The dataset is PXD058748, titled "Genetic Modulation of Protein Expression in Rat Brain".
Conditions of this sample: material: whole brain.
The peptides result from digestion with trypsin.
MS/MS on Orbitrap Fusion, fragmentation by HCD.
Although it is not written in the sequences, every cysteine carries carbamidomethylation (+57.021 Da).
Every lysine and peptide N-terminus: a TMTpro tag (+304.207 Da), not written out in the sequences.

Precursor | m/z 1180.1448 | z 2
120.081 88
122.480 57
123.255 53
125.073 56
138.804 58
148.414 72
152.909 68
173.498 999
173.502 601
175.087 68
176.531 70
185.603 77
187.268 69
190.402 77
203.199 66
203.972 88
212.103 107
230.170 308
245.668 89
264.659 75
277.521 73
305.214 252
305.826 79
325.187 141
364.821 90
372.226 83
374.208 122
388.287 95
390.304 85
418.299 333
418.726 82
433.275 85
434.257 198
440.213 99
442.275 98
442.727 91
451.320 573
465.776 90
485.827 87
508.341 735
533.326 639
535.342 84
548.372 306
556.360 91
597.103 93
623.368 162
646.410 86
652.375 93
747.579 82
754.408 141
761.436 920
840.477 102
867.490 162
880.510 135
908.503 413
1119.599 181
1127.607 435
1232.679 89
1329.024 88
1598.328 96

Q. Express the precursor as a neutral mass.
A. With 1.00728 as the proton mass, (m/z − 1.00728) × 2 = 2358.275 Da.

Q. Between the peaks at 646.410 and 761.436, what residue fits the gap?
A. Taking the difference yields 115.026, in agreement with aspartate (D), residue mass 115.027.

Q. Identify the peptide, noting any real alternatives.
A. LDLDFPNLPYLMDGK
Posterior probability: 99%

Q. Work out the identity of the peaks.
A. 761.436: b4 | 508.341: y2 | 533.326: b2 | 451.320: y1 | 1127.607: y7 | 908.503: b5 | 418.299: b1 | 305.214: tag ion | 1119.599: b7 | 867.490: y5 | 623.368: y3 | 754.408: y4 | 325.187: internal PNL | 880.510: a5 | 374.208: internal LPY | 212.103: internal PN | 1232.679: b8 | 120.081: F immonium | 646.410: b3 | 390.304: a1

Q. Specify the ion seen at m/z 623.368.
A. mz=623.368; ion=y3; description=the last 3 residues (DGK), charge 1+